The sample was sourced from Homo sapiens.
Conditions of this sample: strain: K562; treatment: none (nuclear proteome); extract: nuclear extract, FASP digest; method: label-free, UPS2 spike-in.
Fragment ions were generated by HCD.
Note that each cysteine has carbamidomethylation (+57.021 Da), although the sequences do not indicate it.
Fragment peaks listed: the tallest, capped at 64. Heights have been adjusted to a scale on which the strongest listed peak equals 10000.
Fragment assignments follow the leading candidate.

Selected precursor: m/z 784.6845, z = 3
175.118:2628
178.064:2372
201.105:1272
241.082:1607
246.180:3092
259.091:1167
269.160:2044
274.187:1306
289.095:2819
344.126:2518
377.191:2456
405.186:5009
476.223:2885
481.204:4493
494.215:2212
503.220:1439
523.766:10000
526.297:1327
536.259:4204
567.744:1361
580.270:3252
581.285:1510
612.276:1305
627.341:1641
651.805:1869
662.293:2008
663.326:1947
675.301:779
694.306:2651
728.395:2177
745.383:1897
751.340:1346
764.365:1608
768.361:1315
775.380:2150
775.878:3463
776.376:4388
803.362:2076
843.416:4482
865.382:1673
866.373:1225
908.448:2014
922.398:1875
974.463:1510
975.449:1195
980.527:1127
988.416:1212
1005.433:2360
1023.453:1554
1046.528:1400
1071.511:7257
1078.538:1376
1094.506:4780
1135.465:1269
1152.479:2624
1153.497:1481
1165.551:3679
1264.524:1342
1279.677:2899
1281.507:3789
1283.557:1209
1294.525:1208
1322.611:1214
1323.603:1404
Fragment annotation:
269.160,y2 +IH
526.297,y5 +SAV
627.341,y6 +T
728.395,y7 +T
843.416,y8 +D
974.463,y9 +M
1071.511,y10 +P
536.259,y10^2+
481.204,b4
580.270,b5 +V
694.306,b6 +N
751.340,b7 +G
865.382,b8 +N
922.398,b9 +G
1023.453,b10 +T
1152.479,b11 +E
1005.433,b10-18
503.220,b10-18^2+
1135.465,b11-17
567.744,b11-18^2+
1264.524,b12-17
344.126,internal PMD
Putative peptide: [+42.0106]-ATEHVNGNGTEEPMDTTSAVIH
Certainty: 0.99
Precursor error: -0.8 ppm
Protein match: Heterogeneous nuclear ribonucleoprotein Q (SYNCRIP, O60506)
Protein's organism: Homo sapiens
Stretches of unproven order: A1-H4, S18-V20, I21-H22